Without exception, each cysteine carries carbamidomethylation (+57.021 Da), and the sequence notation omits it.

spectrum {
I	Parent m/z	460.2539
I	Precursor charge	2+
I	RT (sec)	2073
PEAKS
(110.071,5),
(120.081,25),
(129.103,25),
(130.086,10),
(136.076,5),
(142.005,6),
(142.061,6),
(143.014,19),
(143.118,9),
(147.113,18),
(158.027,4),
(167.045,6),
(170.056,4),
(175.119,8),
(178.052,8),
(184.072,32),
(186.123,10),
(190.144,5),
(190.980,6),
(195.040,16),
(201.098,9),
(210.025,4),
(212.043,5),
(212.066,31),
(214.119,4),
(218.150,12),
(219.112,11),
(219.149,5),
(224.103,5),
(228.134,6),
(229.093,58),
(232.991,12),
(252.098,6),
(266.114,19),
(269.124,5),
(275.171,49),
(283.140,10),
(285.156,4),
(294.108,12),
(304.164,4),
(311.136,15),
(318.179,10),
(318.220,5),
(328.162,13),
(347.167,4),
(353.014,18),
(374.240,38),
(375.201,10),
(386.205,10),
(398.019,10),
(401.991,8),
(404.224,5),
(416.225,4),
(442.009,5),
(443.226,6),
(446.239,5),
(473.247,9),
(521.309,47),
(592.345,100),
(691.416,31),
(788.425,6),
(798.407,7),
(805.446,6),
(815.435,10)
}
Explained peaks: y1 +K = 147.113, y2 +A = 218.150, y3 +G = 275.171, y4 +V = 374.240, y5 +F = 521.309, y6 +A = 592.345, y7 +V = 691.416, b2 +NN = 229.093, b3 +V = 328.162, y1-H2O = 129.103, y1-NH3 = 130.086, y8-NH3 = 788.425, b2-NH3 = 212.066, b3-NH3 = 311.136, a2 = 201.098, internal-NV-CO = 186.123, internal-NV = 214.119, internal-AF = 219.112, internal-VGA = 228.134, internal-NVA = 285.156, internal-FVG = 304.164, internal-VAF = 318.179, internal-AFVG = 375.201, immonium F = 120.081
Proposed peptide: NNVAFVGAK, 0.99
Modifications: none; Explained intensity: 62%; Backbone bonds with an ion: 7 of 8; Precursor neutral mass: 918.493 Da; Order taken from the database: none

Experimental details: Proteolytic enzyme: trypsin. Spectra were recorded on Q Exactive using HCD fragmentation.